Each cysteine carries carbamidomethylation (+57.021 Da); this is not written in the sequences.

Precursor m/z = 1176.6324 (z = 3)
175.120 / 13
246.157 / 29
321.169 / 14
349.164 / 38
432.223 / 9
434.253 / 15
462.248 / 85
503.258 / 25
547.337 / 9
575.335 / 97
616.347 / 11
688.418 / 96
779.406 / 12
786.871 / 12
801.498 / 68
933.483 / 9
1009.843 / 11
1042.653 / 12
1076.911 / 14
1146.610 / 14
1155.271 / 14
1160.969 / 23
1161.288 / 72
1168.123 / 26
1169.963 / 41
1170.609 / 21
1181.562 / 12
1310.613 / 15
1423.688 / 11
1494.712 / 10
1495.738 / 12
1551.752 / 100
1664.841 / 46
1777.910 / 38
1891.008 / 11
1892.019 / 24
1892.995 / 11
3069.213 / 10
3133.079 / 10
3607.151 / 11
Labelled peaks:
m/z 175.120: y1+
m/z 246.157: y2+
m/z 349.164: PGGH internal
m/z 432.223: y4+
m/z 462.248: PGGHL internal
m/z 503.258: y5+
m/z 575.335: PGGHLL internal
m/z 616.347: y6+
m/z 779.406: y7+
m/z 1168.123: y22-NH3++
m/z 1181.562: y10+
m/z 1310.613: y11+
m/z 1423.688: y12+
m/z 1494.712: y13+
m/z 1551.752: y14+
m/z 1664.841: y15+
m/z 1777.910: y16+
m/z 1891.008: y17+
m/z 1892.019: y17+ M+1
Possible identities:
* (ac)-ALDHITTLLRPGGHLLLIGALEESWYLAGEAR [0.90]
Modified residues: acetylation on the N-terminus
Formula: C161H255N43O46
Monoisotopic mass: 3526.8936 Da
Source protein: Phenylethanolamine N-methyltransferase (PNMT, P11086)
Residues: 197-228
Measured neutral mass: 3526.875 Da
Residues the ladder does not order: A1-L15, E23-W25, G29-E30

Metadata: The analysed material came from Homo sapiens. The protease used was trypsin. MS/MS fragmentation: HCD.